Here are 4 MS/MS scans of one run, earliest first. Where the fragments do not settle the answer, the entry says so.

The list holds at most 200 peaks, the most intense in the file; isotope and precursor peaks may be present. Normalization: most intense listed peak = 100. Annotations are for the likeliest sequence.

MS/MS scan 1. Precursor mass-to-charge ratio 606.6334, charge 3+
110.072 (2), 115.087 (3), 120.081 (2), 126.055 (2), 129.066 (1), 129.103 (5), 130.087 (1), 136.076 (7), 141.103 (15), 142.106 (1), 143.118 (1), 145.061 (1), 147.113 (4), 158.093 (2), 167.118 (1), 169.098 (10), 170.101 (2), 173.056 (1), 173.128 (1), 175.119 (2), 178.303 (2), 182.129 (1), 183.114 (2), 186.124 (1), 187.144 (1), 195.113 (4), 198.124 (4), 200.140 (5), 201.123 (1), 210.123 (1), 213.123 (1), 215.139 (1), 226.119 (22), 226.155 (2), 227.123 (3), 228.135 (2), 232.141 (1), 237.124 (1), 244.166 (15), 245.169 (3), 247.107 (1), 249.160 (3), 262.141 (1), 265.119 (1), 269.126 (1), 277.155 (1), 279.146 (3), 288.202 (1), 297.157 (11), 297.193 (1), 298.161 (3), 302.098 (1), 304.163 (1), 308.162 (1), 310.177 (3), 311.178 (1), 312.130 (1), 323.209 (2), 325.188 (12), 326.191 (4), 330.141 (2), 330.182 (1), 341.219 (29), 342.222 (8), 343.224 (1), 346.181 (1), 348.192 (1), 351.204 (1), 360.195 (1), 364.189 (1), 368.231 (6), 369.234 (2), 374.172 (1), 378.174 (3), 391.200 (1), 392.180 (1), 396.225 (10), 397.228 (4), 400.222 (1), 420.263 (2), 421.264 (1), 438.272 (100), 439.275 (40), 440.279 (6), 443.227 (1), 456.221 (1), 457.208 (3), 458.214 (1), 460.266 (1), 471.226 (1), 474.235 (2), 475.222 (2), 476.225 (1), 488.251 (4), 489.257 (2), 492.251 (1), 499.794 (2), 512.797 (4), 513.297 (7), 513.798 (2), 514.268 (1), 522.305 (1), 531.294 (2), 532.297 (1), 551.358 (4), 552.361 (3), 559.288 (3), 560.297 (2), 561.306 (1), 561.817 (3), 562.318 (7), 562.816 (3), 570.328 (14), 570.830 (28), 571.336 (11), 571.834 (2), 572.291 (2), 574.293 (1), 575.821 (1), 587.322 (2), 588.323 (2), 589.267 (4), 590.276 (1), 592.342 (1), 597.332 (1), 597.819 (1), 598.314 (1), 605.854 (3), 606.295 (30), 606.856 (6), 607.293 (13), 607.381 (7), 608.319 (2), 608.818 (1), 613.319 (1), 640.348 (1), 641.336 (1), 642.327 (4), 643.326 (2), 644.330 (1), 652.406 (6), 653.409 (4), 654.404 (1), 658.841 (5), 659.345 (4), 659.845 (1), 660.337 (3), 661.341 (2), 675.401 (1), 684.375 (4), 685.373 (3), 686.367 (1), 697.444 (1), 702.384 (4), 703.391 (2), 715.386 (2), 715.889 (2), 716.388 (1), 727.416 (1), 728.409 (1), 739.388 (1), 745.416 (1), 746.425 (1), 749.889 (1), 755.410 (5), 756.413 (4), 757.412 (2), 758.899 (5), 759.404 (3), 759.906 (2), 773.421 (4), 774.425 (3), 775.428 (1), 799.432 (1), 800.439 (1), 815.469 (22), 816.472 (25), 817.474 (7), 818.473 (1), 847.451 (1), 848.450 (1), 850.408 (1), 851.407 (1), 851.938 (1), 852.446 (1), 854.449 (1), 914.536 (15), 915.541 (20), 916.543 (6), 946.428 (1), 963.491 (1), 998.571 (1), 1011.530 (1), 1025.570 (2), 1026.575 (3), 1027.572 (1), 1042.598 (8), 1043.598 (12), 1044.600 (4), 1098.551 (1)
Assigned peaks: y(1) = 175.119 | y(11)(2+) = 608.319 | y(12)(2+) = 658.841 | y(13)(2+) = 715.386 | y(14)(2+) = 758.899 | y(16)(2+) = 851.938 | b(2) = 173.056 | b(3) = 302.098 | b(10) = 1098.551 | y(1)-NH3 = 158.093 | y(14)-H2O(2+) = 749.889 | a(2) = 145.061 | y(11)(2+)+i = 608.818 | y(12)(2+)+i = 659.345 | y(12)(2+)+2i = 659.845 | y(13)(2+)+i = 715.889 | y(13)(2+)+2i = 716.388 | y(14)(2+)+i = 759.404 | y(14)(2+)+2i = 759.906 | y(16)(2+)+i = 852.446
First choice: N[Deamidated]GESLTLRPEGTAGC[Carbamidomethyl]VR
Confidence: high, 85%
Runners-up: something unlisted, very low, 15%

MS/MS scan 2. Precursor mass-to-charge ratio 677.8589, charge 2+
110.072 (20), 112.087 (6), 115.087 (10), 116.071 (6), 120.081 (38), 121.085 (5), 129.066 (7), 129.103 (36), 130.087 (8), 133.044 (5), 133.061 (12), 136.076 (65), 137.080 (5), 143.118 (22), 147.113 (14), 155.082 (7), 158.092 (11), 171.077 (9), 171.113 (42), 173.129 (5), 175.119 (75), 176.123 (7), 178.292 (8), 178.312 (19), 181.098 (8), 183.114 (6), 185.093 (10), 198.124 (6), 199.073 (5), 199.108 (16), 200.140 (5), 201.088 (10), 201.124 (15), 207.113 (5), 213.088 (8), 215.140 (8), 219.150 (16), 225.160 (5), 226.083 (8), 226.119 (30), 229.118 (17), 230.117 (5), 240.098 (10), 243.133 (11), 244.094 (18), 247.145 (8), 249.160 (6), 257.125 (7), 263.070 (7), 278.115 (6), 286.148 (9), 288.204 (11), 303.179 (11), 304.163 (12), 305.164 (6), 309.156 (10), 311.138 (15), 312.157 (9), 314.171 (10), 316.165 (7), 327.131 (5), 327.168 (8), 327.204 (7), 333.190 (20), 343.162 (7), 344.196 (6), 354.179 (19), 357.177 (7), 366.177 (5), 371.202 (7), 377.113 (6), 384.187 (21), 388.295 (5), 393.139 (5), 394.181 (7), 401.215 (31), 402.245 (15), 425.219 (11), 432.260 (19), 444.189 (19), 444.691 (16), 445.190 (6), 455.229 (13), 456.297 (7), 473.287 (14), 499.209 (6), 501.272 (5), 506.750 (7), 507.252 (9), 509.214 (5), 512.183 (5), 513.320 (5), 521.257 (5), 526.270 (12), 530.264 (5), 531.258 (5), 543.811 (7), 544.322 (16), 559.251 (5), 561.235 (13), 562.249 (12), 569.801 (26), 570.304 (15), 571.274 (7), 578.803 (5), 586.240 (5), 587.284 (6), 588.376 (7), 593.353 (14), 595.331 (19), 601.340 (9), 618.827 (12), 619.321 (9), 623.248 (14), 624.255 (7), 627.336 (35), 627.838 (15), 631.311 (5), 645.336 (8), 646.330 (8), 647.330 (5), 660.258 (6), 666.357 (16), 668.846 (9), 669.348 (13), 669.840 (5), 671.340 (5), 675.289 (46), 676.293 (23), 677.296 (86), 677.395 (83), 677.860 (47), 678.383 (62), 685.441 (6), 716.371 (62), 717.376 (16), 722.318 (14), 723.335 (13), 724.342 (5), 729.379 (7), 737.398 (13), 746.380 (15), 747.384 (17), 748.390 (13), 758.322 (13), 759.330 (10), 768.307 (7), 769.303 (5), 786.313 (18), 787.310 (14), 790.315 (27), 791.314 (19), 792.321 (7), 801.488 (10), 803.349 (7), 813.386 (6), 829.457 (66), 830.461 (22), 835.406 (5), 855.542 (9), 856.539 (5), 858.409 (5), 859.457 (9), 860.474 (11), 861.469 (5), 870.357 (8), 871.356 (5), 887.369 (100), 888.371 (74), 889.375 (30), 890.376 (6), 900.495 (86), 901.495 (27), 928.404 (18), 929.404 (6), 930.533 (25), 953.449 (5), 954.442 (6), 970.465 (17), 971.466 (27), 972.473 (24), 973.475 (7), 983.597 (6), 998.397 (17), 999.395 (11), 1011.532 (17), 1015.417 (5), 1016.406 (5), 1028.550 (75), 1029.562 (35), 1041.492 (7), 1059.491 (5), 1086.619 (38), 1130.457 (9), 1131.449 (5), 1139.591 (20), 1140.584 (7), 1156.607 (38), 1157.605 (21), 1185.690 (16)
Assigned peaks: y(1) = 175.119 | y(2) = 303.179 | y(3) = 402.245 | y(4) = 473.287 | y(5) = 544.322 | y(6) = 716.371 | y(7) = 829.457 | y(8) = 900.495 | y(9) = 1028.550 | y(10) = 1156.607 | y(10)(2+) = 578.803 | y(11)(2+) = 627.336 | b(2) = 199.108 | b(3) = 327.168 | b(4) = 455.229 | b(5) = 526.270 | y(1)-NH3 = 158.092 | y(2)-NH3 = 286.148 | y(9)-NH3 = 1011.532 | y(10)-NH3 = 1139.591 | y(10)-H2O(2+) = 569.801 | y(11)-NH3(2+) = 618.827 | b(2)-H2O = 181.098 | b(3)-H2O = 309.156 | a(2) = 171.113 | p-H2O(2+) = 668.846 | p-NH3(2+) = 669.348 | p(2+) = 677.860 | internal PQQ = 354.179 | internal ALD[Carbamidomethyl] = 357.177 | internal PQQA = 425.219 | R-NH3 immonium = 112.087 | y(1)+i = 176.123 | y(10)-H2O(2+)+i = 570.304 | y(11)(2+)+i = 627.838 | y(6)+i = 717.376 | y(7)+i = 830.461 | y(8)+i = 901.495 | y(9)+i = 1029.562 | y(10)+i = 1157.605
First choice: TPQQALD[Carbamidomethyl]AAVQR
Confidence: moderate, 75%
Runners-up: something unlisted, very low, 25%

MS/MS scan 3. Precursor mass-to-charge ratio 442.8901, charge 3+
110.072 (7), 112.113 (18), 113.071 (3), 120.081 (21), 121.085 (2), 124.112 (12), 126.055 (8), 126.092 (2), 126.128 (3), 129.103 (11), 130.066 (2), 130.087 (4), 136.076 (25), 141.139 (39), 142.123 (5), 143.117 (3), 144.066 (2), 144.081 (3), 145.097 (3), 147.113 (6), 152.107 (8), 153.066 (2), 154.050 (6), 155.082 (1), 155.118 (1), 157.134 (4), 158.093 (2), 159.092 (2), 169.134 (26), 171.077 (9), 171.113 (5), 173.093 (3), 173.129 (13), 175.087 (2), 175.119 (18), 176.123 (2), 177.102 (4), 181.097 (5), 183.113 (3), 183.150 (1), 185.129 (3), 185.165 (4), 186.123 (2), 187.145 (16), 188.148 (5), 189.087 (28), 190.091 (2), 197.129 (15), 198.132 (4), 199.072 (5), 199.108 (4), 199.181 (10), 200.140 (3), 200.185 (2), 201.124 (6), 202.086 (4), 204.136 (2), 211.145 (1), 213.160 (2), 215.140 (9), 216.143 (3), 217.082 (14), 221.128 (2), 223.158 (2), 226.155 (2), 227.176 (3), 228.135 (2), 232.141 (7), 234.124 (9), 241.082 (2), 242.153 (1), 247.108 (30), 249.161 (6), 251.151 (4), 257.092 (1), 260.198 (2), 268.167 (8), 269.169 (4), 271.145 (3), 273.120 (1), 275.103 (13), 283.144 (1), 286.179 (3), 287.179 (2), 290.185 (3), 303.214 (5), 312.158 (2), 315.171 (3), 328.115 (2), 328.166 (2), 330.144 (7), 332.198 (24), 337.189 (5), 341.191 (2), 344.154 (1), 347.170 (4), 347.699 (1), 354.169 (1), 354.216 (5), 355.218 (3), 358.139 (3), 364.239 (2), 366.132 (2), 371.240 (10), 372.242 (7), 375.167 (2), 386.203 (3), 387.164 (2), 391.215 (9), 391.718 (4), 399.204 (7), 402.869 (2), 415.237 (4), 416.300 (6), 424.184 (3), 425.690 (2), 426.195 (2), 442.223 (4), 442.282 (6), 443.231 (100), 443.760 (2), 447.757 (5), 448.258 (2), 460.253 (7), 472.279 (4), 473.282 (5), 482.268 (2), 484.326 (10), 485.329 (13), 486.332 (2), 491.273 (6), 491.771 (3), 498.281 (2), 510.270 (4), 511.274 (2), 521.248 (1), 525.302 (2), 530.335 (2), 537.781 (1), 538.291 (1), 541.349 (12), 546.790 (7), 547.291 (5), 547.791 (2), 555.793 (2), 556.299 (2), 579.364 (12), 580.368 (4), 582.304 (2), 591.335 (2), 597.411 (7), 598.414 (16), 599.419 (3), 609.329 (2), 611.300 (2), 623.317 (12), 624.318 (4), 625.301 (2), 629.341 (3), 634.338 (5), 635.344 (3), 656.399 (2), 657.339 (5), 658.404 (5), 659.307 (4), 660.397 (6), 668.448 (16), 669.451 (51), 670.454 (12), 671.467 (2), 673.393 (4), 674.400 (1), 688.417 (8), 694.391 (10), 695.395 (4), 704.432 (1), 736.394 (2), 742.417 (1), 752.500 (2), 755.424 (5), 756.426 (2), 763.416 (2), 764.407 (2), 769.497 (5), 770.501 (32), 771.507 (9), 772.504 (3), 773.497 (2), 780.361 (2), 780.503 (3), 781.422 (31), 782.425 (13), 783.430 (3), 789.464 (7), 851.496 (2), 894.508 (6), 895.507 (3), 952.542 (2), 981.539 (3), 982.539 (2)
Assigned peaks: y(1) = 175.119 | y(2) = 303.214 | y(3) = 416.300 | y(4) = 579.364 | y(4)(2+) = 290.185 | y(5) = 694.391 | y(5)(2+) = 347.699 | y(6) = 781.422 | y(6)(2+) = 391.215 | y(7) = 894.508 | y(7)(2+) = 447.757 | y(1)-NH3 = 158.093 | y(3)-NH3(2+) = 200.140 | y(6)-H2O = 763.416 | a(2) = 217.082 | Y immonium = 136.076 | y(1)+i = 176.123 | y(6)(2+)+i = 391.718 | y(7)(2+)+i = 448.258 | y(4)+i = 580.368 | y(5)+i = 695.395 | y(6)+i = 782.425 | y(6)+2i = 783.430 | y(7)+i = 895.507
First choice: N[Deamidated]EEGLSDYLKR isolated at M+2
Confidence: very low, 35%
Runners-up: NEEGLSDYLKR isolated at M+3, very low, 30%; GC[Carbamidomethyl]AEKSDYIRK, very low, 20%

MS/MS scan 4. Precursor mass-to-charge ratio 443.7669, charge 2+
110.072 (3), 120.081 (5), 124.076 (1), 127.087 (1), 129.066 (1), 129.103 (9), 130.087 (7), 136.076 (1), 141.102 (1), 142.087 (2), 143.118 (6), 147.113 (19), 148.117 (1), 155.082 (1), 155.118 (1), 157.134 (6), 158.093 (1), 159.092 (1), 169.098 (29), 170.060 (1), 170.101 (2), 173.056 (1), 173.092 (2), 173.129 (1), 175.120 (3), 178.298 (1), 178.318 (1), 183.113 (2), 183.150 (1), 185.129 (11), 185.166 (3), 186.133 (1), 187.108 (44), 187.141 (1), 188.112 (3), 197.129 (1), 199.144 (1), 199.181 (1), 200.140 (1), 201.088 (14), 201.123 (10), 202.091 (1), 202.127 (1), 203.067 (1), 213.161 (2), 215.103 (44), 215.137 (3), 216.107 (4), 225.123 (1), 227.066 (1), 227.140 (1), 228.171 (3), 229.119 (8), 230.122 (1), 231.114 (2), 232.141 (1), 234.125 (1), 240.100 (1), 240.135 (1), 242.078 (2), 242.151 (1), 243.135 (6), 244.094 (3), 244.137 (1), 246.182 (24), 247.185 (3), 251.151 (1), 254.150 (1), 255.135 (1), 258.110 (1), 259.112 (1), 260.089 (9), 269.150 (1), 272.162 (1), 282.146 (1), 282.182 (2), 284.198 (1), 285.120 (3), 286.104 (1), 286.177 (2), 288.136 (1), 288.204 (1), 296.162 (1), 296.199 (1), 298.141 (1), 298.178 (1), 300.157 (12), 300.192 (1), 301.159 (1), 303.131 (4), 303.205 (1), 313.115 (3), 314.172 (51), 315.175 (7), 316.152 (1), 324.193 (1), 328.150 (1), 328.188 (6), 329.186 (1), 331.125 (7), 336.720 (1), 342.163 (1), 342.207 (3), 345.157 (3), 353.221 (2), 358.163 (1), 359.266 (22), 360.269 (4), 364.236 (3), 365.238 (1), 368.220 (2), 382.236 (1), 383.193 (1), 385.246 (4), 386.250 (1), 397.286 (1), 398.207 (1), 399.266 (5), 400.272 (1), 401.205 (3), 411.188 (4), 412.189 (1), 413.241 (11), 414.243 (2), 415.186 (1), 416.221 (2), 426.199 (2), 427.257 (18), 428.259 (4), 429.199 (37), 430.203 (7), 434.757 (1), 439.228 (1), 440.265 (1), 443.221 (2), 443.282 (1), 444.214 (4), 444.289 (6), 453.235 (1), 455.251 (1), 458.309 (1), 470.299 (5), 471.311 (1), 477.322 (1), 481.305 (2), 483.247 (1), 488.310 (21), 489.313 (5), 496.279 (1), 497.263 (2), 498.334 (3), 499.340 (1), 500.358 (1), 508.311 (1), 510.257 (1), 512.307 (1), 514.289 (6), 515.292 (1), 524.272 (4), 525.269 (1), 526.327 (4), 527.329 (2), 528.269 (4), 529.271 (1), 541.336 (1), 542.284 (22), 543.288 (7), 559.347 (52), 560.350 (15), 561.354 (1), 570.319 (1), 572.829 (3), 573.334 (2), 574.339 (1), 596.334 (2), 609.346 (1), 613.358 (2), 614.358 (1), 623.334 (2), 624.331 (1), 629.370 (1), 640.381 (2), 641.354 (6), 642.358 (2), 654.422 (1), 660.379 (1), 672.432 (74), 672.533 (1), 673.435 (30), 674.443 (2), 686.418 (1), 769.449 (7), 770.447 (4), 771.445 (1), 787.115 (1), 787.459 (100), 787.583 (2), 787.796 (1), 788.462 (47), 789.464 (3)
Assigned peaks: none
First choice: no reliable match

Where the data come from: Proteolysis: trypsin. Acquired on Orbitrap Fusion Lumos with HCD.